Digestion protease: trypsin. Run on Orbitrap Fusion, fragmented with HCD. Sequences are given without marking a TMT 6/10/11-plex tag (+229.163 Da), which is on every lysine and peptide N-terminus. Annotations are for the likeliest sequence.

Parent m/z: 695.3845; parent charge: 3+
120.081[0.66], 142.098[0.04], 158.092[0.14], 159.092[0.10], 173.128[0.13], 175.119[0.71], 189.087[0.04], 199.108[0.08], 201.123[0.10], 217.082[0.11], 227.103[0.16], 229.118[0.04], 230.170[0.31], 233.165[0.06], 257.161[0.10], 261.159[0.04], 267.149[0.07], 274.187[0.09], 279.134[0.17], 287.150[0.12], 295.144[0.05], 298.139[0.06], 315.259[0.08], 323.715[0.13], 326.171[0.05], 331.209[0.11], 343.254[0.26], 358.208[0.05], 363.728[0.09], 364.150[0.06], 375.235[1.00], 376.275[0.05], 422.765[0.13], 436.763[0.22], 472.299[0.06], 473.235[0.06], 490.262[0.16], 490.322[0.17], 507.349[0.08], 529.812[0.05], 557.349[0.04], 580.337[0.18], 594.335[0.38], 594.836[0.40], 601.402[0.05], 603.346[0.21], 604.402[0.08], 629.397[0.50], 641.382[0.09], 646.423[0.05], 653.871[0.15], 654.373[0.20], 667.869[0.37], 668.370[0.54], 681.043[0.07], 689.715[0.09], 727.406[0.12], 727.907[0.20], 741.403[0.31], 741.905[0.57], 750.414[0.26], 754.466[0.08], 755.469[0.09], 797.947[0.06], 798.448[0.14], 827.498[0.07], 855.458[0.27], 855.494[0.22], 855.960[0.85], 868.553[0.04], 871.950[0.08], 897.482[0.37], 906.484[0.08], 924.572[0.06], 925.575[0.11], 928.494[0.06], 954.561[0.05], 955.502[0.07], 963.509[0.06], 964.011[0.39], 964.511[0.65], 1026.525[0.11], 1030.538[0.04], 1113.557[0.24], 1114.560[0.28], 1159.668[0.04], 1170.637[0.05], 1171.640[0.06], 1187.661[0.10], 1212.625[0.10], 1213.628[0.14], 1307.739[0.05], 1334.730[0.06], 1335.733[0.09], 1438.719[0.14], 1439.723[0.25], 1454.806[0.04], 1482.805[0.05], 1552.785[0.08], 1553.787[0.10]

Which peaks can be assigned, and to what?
[(175.119, "y1 +R"), (274.187, "y2 +V"), (375.235, "y3 +T"), (490.262, "y4 +D"), (603.346, "y5 +L"), (750.414, "y6 +F"), (897.482, "y7 +F"), (1026.525, "y8 +E"), (1113.557, "y9 +S"), (1212.625, "y10 +V"), (1438.719, "y12 +PE"), (343.254, "b1 +L"), (490.322, "b2 +F"), (646.423, "b3 +R"), (323.715, "b3^2+"), (436.763, "b5^2+ +PE"), (529.812, "b7^2+ +VS"), (1187.661, "b8 +E"), (594.335, "b8^2+"), (1334.730, "b9 +F"), (667.869, "b9^2+"), (741.403, "b10^2+ +F"), (797.947, "b11^2+ +L"), (855.458, "b12^2+ +D"), (158.092, "y1-NH3"), (257.161, "y2-NH3"), (358.208, "y3-NH3"), (473.235, "y4-NH3"), (629.397, "b3-NH3"), (363.728, "b4-NH3^2+"), (855.494, "b5-NH3"), (954.561, "b6-NH3"), (1170.637, "b8-NH3"), (315.259, "a1"), (1159.668, "a8"), (689.715, "prec-NH3^3+"), (173.128, "int. TV-CO"), (189.087, "int. SE-CO"), (199.108, "int. PE-CO"), (201.123, "int. TV"), (217.082, "int. SE"), (227.103, "int. PE"), (229.118, "int. EV"), (233.165, "int. FL-CO"), (261.159, "int. FL"), (267.149, "int. FF-CO"), (295.144, "int. FF"), (326.171, "int. PEV"), (364.150, "int. SEF"), (120.081, "Imm-F"), (230.170, "whole tag"), (594.836, "b8^2+ isotope"), (668.370, "b9^2+ isotope"), (1114.560, "y9 isotope"), (1171.640, "b8-NH3 isotope"), (1213.628, "y10 isotope"), (1335.733, "b9 isotope"), (1439.723, "y12 isotope")]

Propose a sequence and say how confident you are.
LFRPEVSEFFLDTVR
Match confidence: 99%